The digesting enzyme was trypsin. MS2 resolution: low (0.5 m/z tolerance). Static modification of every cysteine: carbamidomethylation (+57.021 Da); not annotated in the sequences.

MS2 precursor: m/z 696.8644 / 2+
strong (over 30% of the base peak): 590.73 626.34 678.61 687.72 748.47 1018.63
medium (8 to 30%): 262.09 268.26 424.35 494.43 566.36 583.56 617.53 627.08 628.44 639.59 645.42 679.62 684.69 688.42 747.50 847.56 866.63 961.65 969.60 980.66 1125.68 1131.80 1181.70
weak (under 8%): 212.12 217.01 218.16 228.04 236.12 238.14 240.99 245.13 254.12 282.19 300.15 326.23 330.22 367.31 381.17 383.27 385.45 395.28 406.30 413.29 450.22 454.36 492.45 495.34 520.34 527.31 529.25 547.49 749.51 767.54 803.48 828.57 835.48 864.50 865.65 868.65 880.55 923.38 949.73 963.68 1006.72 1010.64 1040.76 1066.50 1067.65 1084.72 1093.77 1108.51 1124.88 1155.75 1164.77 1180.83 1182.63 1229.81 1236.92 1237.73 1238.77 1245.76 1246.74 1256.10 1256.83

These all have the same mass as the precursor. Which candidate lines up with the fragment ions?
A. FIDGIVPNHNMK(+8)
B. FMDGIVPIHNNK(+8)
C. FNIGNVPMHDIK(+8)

Choice C, FNIGNVPMHDIK(+8).

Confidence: 0.99
Identified fragments: 245.13 b2-NH3+, 262.09 b2+, 268.26 y2+, 383.27 y3+, 424.35 y7++, 520.34 y4+, 529.25 b5-NH3+, 566.36 y10++, 628.44 b6-NH3+, 645.42 b6+, 687.72 precursor-H2O++, 748.47 y6+, 749.51 y6+ 13C, 847.56 y7+, 961.65 y8+, 1010.64 b9+, 1018.63 y9+, 1108.51 b10-NH3+, 1125.68 b10+, 1131.80 y10+, 1238.77 b11+, 1245.76 y11+, 1246.74 y11+ 13C